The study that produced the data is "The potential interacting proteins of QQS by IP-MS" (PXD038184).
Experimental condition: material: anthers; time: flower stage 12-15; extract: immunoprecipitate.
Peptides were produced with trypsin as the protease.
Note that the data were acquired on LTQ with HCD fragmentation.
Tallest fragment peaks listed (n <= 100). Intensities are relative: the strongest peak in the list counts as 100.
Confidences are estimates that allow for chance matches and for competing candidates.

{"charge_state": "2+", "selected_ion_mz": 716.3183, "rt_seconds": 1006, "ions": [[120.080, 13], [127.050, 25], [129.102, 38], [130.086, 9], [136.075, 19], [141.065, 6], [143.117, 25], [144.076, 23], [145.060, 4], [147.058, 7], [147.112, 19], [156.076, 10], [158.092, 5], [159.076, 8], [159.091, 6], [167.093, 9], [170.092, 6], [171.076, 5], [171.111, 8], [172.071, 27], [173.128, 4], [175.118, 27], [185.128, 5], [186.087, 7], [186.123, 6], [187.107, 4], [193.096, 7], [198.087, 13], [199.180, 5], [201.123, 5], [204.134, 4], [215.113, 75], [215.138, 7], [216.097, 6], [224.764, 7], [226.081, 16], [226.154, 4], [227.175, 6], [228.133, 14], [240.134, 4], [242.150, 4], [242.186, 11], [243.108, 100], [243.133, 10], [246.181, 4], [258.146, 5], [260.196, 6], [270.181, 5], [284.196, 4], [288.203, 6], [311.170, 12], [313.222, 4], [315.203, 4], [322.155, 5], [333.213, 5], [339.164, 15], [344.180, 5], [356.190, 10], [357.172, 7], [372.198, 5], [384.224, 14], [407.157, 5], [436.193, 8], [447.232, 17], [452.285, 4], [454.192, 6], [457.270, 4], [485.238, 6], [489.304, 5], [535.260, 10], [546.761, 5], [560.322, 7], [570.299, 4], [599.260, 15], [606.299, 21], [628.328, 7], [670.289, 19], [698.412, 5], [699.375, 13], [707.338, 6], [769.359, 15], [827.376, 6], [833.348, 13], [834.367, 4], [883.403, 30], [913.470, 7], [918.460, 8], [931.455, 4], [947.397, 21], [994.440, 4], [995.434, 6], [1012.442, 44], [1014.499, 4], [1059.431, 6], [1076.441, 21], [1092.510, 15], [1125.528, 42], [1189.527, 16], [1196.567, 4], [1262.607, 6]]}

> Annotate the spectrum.
175.118: y1; 322.155: y2; 436.193: y3; 599.260: y4; 670.289: y5; 833.348: y6; 947.397: y7; 1076.441: y8; 1189.527: y9; 172.071: b1; 243.108: b2; 356.190: b3; 485.238: b4; 158.092: y1-NH3; 372.198: y3-CH4SO; 535.260: y4-CH4SO; 606.299: y5-CH4SO; 769.359: y6-CH4SO; 883.403: y7-CH4SO; 1012.442: y8-CH4SO; 1059.431: y8-NH3; 1125.528: y9-CH4SO; 1196.567: y10-CH4SO; 226.081: b2-NH3; 339.164: b3-NH3; 144.076: a1; 215.113: a2; 407.157: int. ENY; 136.075: imm. Y

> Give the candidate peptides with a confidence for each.
[Carbamidomethyl]-NALENYAYNM[Oxidation]R, fairly confident

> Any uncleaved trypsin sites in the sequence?
The peptide contains none.

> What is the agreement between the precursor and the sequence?
The m/z calculates to 716.3197, so the error is -2.0 ppm.

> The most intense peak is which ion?
m/z 243.108: b2, the first 2 residues (NA), charge 1+.

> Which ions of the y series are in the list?
y1, y2, y3, y4, y5, y6, y7, y8 and y9.